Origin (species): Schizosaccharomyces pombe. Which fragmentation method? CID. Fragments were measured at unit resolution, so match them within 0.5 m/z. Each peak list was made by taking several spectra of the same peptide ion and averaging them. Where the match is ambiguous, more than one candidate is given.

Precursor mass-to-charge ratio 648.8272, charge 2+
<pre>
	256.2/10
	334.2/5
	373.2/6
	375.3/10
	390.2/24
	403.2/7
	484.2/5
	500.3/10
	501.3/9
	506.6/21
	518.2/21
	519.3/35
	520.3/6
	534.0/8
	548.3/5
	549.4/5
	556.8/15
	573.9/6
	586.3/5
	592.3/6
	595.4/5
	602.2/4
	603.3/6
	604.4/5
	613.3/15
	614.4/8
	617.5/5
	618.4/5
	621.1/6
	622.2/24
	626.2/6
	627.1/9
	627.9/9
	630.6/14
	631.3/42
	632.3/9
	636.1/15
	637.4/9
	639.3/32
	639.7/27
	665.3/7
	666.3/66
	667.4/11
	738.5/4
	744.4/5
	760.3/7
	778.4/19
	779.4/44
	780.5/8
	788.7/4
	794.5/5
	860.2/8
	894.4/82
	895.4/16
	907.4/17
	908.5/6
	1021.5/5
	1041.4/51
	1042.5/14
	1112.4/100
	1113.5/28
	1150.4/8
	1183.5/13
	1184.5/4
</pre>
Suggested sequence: IAAFDLFENEK
P(correct): 99%
Mods: none
Molecular formula: C60H89N13O19
Intensity explained: 75%
Bond coverage: 10 of 10
Order taken from the database: none
Peak annotations: 1112.4 y9, 894.4 y7, 666.3 y5, 1041.4 y8, 779.4 y6, 631.3 b6, 519.3 y4, 1113.5 y9+i, 639.7 parent-H2O²⁺, 390.2 y3, 518.2 b5, 778.4 b7, 907.4 b8, 895.4 y7+i, 613.3 b6-H2O, 556.8 y9²⁺, 1042.5 y8+i, 1183.5 y10, 667.4 y5+i, 375.3 a4, 500.3 b5-H2O, 256.2 b3, 632.3 b6+i, 780.5 y6+i, 614.4 b6-H2O+i, 1150.4 b10, 403.2 b4, 760.3 b7-H2O, 373.2 y3-NH3, 603.3 a6, 592.3 y10²⁺, 520.3 y4+i, 908.5 b8+i, 1021.5 b9, 1184.5 y10+i